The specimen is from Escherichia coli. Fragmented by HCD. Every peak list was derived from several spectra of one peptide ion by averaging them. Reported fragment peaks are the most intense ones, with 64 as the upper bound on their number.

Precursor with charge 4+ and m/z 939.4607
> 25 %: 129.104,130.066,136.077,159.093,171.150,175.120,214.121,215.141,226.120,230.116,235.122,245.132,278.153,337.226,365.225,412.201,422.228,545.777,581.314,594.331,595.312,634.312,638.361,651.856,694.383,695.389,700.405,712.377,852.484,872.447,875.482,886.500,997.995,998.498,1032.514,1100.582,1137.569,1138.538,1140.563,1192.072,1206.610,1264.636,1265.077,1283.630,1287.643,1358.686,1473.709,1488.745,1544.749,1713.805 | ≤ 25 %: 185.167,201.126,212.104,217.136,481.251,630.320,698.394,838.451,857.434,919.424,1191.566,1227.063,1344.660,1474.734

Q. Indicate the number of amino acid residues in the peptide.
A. 33 amino acid residues.

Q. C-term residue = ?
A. R = arginine.

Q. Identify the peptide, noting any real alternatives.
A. RQHPDKAQEVLATANEVADHADAFAELDYNIFR (99%)

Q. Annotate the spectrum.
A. {"imm. Y": 136.077, "y1": 175.120, "b5+++": 212.104, "b3": 422.228, "b8++": 481.251, "b9++": 545.777, "b10++": 595.312, "b5": 634.312, "b11++": 651.856, "y5": 712.377, "b24+++": 872.447, "y27+++": 998.498, "y9": 1140.563, "y21++": 1191.566, "y21++ 13C": 1192.072, "y22++": 1227.063, "y23++": 1283.630, "y10": 1287.643, "y11": 1358.686, "y12": 1473.709, "y12 13C": 1474.734, "y27-NH3++": 1488.745, "y13": 1544.749}